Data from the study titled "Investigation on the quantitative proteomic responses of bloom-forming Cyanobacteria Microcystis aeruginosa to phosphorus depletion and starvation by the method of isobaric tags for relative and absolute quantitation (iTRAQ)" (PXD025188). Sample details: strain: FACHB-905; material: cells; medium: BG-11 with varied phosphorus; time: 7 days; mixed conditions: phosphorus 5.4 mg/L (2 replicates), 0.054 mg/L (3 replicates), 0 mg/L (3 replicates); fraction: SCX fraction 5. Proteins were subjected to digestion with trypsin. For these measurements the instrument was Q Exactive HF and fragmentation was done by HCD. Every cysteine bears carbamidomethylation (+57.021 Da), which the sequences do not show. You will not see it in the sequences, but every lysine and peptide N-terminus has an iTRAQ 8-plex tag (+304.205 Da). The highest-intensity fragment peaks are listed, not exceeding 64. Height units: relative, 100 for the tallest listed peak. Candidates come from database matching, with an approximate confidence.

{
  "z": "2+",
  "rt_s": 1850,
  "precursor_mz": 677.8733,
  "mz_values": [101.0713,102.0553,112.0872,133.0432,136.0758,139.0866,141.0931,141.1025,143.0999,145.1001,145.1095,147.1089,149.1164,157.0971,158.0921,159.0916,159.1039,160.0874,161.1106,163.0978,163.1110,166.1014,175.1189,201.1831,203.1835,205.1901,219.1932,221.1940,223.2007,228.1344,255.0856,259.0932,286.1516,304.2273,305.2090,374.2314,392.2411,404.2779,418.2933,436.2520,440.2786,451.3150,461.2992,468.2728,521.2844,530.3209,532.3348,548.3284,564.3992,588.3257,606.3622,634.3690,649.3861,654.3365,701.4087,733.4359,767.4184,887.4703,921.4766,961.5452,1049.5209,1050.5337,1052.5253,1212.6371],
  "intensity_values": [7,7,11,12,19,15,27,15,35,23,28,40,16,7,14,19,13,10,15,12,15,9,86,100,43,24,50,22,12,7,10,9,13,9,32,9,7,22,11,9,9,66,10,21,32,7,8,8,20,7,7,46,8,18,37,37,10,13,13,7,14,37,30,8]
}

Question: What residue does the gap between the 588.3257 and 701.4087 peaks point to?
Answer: Observed difference: 113.0830. Matching residue: leucine or isoleucine (L/I). Residue mass: 113.0841.

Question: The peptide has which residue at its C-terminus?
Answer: Arginine, i.e. R.

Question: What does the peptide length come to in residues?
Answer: 8 residues long.

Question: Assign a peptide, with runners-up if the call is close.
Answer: YADLWVQR
Match probability: 95%

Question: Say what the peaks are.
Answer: [(175.1189, "y1"), (588.3257, "y4"), (701.4087, "y5"), (887.4703, "y7"), (468.2728, "b1"), (654.3365, "b3"), (767.4184, "b4"), (158.0921, "y1-NH3"), (286.1516, "y2-NH3"), (440.2786, "a1"), (101.0713, "imm. Q"), (112.0872, "imm. R-NH3"), (136.0758, "imm. Y"), (159.0916, "imm. W"), (305.2090, "cleaved tag")]

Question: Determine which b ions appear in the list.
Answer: b1, b3 and b4.

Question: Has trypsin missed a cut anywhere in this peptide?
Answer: No missed cleavages.

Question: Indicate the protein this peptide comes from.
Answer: Protein conferring resistance to acetazolamide Zam (zam, B0JH58), residues 564 to 571.

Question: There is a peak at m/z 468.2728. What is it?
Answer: The peak at m/z 468.2728 is the ion b1, which here means the first residue (Y), charge 1+.